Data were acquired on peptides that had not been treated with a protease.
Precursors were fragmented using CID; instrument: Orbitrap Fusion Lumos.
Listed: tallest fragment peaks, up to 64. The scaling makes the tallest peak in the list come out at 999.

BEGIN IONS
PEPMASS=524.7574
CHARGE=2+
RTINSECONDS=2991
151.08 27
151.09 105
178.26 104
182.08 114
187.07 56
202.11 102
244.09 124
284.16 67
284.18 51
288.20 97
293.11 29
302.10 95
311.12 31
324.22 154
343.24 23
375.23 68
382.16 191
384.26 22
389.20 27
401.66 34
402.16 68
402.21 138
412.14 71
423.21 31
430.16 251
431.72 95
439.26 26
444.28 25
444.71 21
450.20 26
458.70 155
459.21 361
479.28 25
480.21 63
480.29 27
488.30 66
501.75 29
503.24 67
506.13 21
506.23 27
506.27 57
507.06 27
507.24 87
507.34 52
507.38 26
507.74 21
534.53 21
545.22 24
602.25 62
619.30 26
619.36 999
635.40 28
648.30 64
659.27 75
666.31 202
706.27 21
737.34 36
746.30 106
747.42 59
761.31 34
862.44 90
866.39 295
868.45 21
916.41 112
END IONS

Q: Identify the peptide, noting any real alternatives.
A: GEDQPFSRL
Est. probability: 99%
Next best: nothing close

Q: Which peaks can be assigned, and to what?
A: 619.36 y5, 459.21 b8²⁺, 430.16 b4, 244.09 int(DQ), 288.20 y2, 431.72 y7²⁺, 302.10 b3, 862.44 y7, 412.14 b4-H2O, 375.23 y3, 402.16 a4, 747.42 y6, 187.07 b2, 761.31 b7, 423.21 y7-NH3²⁺, 450.20 b8-H2O²⁺